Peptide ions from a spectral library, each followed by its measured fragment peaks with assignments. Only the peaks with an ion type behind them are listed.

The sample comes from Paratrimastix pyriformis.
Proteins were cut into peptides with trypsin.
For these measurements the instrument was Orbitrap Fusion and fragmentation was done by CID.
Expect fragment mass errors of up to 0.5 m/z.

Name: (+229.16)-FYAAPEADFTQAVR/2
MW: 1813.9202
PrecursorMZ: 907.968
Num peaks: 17
377.29 26 b1
512.20 13 a2
540.23 39 b2
611.32 59 b3
654.48 12 a4
682.39 75 b4
721.38 65 y6
836.34 11 y7
880.48 12 a6
898.86 22 precursor-H2O^2
1036.56 12 y9
1094.62 45 b8
1133.66 100 y10
1204.81 54 y11
1275.78 27 y12
1438.79 26 y13
1640.97 11 b13
Posterior probability: 99%

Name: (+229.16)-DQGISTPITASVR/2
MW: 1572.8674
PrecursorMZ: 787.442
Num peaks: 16
343.22 30 y3-H2O
345.15 13 b1
473.21 6 b2
530.23 9 b3
542.35 100 y11-H2O^2
643.44 14 b4
730.46 7 b5
743.36 17 y7
778.55 25 precursor-H2O^2
831.55 16 b6
844.48 8 y8
931.58 18 y9
1041.81 6 b8
1044.73 7 y10
1101.76 12 y11
1229.82 17 y12
Posterior probability: 99%